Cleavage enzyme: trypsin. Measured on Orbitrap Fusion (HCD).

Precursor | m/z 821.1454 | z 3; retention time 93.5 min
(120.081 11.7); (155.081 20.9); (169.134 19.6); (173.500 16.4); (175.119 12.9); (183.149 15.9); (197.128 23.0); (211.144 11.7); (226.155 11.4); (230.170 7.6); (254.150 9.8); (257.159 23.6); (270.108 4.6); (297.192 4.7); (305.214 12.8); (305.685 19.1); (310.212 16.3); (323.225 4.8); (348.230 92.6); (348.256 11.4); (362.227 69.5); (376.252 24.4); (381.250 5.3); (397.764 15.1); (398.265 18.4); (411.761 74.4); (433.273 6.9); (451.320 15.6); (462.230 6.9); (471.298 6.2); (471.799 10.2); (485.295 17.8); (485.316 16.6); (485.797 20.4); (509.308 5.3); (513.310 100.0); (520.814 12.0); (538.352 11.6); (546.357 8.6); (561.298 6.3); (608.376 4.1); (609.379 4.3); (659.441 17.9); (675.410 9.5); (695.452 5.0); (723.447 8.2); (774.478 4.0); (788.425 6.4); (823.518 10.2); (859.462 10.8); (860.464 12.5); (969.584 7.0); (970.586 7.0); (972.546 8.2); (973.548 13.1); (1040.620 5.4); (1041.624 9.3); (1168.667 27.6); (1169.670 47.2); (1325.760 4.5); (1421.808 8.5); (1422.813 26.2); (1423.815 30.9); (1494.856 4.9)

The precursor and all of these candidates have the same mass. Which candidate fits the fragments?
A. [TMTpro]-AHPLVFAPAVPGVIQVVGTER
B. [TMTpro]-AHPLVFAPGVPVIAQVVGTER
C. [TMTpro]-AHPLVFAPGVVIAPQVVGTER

B, [TMTpro]-AHPLVFAPGVPVIAQVVGTER.

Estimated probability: 99%
Identified fragments:
175.119: y1 +R
462.230: y4 +GTE
561.298: y5 +V
788.425: y7 +QV
859.462: y8 +A
972.546: y9 +I
1168.667: y11 +PV
1421.808: y14 +PGV
376.252: b1 +[TMTpro]-A
513.310: b2 +H
257.159: b2^2+
305.685: b3^2+ +P
723.447: b4 +L
362.227: b4^2+
411.761: b5^2+ +V
969.584: b6 +F
485.295: b6^2+
1040.620: b7 +A
520.814: b7^2+
348.256: a1
485.316: a2
695.452: a4
155.081: PG internal
169.134: VP-CO internal
183.149: PL-CO internal
197.128: VP internal
211.144: PL internal
254.150: PGV internal
310.212: PLV internal
381.250: PVIA internal
509.308: PVIAQ internal
608.376: PVIAQV internal
120.081: F immonium
305.214: cleaved tag
485.797: b6^2+ isotope
970.586: b6 isotope